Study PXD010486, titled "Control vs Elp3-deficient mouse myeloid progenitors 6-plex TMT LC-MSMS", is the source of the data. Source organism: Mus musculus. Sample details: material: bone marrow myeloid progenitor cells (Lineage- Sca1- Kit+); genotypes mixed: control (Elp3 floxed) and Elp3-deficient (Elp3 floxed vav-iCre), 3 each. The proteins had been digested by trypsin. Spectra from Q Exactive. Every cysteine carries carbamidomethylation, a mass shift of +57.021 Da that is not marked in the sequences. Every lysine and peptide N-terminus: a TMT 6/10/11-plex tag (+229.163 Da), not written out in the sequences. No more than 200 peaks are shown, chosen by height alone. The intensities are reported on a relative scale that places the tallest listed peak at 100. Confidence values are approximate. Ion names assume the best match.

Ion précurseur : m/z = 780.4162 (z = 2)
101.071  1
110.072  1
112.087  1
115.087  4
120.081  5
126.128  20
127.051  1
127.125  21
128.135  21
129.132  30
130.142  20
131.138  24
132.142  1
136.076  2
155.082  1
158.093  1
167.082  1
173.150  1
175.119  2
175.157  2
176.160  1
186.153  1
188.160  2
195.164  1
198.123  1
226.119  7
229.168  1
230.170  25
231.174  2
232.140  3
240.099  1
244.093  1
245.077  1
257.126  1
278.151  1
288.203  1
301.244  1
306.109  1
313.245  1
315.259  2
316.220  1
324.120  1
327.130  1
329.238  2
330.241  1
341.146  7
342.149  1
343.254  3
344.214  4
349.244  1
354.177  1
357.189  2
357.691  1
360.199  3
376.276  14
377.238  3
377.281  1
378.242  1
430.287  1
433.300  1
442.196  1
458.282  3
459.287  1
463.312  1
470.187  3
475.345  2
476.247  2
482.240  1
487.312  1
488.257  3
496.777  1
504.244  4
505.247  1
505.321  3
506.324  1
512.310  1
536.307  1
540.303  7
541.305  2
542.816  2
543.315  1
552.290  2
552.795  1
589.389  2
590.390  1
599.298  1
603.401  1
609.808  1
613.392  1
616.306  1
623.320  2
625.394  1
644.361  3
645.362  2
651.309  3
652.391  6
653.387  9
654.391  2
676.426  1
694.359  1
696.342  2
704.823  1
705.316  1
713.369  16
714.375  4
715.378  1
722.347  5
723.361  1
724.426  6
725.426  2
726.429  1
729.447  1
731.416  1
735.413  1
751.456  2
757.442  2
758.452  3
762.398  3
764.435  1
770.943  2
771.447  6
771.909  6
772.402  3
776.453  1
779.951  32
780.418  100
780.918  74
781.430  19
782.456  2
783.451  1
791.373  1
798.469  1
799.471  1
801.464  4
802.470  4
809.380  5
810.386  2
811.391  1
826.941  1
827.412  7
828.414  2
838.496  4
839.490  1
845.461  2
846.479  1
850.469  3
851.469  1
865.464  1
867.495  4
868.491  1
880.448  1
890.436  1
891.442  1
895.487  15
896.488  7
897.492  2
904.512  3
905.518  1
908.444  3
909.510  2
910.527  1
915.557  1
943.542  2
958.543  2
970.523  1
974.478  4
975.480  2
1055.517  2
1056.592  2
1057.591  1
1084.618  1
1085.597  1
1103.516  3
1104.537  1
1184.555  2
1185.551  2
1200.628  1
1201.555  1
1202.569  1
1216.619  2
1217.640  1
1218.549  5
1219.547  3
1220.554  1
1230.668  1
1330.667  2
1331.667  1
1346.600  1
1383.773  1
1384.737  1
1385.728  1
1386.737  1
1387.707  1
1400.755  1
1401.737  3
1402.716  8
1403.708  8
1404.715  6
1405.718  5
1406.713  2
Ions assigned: precursor^2 780.418 | precursor^2 iso1 780.918 | reporter 129.132 | tag ion 230.170 | reporter 131.138 | reporter 128.135 | reporter 127.125 | reporter 130.142 | reporter 126.128 | y(1) 376.276 | y(3) 652.391 | precursor-17^2 771.909 | b(5) 809.380 | b(4) 722.347 | imm. F 120.081 | b(2) 504.244 | y(5) 838.496 | b(1) 344.214 | b(6) 908.444 | b(3) 651.309 | y(2) 505.321 | y(6) 909.510 | y(7) 1056.592 | b(8) 1184.555 | b(7) 1055.517 | a(2) 476.247 | b(5) iso1 810.386 | y(4) 751.456 | y(8) 1216.619 | a(3) 623.320 | tag ion iso1 231.174 | b(8) iso1 1185.551 | b(6)-18 890.436 | y(1) iso1 377.281 | a(1) 316.220 | a(6) 880.448 | y(2)-18 487.312 | y(7) iso1 1057.591 | b(5)-18 791.373 | reporter iso1 132.142 | y(2) iso1 506.324 | b(2) iso1 505.247 | b(6)-18 iso1 891.442 | b(5) iso2 811.391
Peptide call: NCFASVFEK - 99%
PTMs: only the fixed ones; Elemental formula: C65[13C]8H112N14[15N]2O19S; Calculated mass: 1558.8219 Da; Mass error: -2.6 ppm; Backbone bonds with an ion: 8 of 8; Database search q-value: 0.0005; Protein's organism: Mus musculus; Observed mass: 1558.818 Da